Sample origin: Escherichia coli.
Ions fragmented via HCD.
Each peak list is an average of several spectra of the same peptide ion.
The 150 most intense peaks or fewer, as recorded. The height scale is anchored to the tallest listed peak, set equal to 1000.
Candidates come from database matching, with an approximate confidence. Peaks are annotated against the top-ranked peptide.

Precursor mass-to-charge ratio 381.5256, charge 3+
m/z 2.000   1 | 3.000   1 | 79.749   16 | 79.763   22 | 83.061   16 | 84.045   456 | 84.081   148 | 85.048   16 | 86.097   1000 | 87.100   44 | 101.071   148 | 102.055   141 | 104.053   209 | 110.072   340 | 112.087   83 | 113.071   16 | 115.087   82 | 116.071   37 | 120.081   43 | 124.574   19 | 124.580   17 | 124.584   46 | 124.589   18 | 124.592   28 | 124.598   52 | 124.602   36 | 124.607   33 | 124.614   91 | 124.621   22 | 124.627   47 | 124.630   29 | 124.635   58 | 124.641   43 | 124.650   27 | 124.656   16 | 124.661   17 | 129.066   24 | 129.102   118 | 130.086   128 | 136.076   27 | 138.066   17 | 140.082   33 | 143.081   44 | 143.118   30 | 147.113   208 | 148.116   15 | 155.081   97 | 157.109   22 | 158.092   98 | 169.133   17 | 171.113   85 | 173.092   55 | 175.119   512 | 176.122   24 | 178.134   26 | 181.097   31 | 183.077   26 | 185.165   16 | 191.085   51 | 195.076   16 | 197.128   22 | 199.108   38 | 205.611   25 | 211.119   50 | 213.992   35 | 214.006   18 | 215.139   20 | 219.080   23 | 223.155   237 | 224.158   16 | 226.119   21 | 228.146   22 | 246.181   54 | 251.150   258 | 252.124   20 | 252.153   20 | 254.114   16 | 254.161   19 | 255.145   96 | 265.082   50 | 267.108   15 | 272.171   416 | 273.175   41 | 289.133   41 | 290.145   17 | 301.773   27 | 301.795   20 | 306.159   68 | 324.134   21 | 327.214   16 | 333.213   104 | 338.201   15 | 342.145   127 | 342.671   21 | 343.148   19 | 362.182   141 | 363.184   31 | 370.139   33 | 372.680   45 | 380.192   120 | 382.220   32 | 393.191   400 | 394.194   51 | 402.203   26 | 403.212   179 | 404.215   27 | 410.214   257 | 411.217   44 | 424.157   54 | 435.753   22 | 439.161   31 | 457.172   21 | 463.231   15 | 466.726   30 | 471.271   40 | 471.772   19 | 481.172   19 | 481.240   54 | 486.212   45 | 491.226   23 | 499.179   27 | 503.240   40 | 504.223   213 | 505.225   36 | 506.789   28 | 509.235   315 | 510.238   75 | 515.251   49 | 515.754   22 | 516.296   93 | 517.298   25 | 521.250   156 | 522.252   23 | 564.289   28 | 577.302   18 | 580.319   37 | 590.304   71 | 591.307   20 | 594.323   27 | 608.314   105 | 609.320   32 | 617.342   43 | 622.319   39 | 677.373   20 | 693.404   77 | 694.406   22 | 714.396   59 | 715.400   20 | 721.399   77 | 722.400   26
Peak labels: 84.045: E-18 immonium; 85.048: E-18 immonium isotope; 86.097: L/I immonium; 87.100: L/I immonium isotope; 101.071: Q immonium; 102.055: E immonium; 104.053: M immonium; 110.072: H immonium; 112.087: R-17 immonium; 157.109: y1-18; 158.092: y1-17; 175.119: y1; 176.122: y1 isotope; 191.085: internal-SM-28; 219.080: internal-SM; 223.155: a2; 224.158: a2 isotope; 251.150: b2; 252.124: y4-18^2+; 252.153: b2 isotope; 289.133: y2-17; 306.159: y2; 362.182: b3-18; 363.184: b3-18 isotope; 393.191: y3; 394.194: y3 isotope; 481.240: a4; 491.226: b4-18; 503.240: y4-18; 504.223: y4-17; 505.225: y4-17 isotope; 509.235: b4; 510.238: b4 isotope; 521.250: y4; 522.252: y4 isotope; 594.323: a5; 622.319: b5
Candidate peptides:
  HIEELQSMR | very high
PTMs: none; Cleavages seen: 6 of 8